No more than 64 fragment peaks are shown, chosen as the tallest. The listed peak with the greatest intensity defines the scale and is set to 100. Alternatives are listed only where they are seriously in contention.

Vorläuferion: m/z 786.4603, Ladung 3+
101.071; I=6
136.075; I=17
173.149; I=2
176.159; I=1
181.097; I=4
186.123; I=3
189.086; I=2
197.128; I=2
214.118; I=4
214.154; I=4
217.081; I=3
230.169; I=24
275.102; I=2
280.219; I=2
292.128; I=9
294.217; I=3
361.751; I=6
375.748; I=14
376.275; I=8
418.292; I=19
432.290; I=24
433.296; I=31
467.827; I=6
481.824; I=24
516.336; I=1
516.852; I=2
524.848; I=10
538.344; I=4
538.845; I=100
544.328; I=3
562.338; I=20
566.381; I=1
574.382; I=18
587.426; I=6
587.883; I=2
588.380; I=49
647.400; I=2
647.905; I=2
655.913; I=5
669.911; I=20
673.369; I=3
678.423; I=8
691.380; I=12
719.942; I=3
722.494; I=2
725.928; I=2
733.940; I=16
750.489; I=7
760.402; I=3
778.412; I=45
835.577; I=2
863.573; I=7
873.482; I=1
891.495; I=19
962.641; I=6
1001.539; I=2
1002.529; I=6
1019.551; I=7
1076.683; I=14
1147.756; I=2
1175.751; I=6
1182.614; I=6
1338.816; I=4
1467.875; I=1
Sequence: [TMT6plex]-K[TMT6plex]YIVNVYQISEEGK[TMT6plex] (99%)
Modified residues: a TMT 6/10/11-plex tag on the N-terminus, a TMT 6/10/11-plex tag on K1 and a TMT 6/10/11-plex tag on K14 | Molecular formula: C100[13C]12H180N21[15N]3O30 | Monoisotopic mass: 2356.3611 Da | Explained intensity: 83% | Backbone bonds with an ion: 13 of 13 | From protein: Fibronectin (Fn1, P11276) | Precursor neutral mass: 2356.359 Da
Ion assignments: 101.071 immonium Q, 136.075 immonium Y, 186.123 int. VN-CO, 189.086 int. SE-CO, 214.118 int. VN, 217.081 int. SE, 230.169 intact tag, 292.128 int. YQ, 294.217 b1++, 375.748 b2++, 376.275 y1, 432.290 b3++, 433.296 y2, 481.824 b4++, 538.845 b5++, 544.328 y3-H2O, 562.338 y3, 587.426 b1, 588.380 b6++, 669.911 b7++, 673.369 y4-H2O, 691.380 y4, 722.494 a2, 733.940 b8++, 750.489 b2, 760.402 y5-H2O, 778.412 y5, 835.577 a3, 863.573 b3, 873.482 y6-H2O, 891.495 y6, 962.641 b4, 1001.539 y7-H2O, 1002.529 y7-NH3, 1019.551 y7, 1076.683 b5, 1147.756 a6, 1175.751 b6, 1182.614 y8, 1338.816 b7

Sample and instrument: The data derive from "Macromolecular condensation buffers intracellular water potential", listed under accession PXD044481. Organism of origin: Mus musculus. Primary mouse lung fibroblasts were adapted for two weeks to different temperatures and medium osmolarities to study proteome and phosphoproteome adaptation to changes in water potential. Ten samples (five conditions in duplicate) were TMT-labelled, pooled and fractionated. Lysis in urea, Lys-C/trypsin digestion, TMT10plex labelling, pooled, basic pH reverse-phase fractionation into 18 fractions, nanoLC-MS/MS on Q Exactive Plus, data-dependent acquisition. The digesting enzyme was trypsin. Fragment ions were generated by HCD.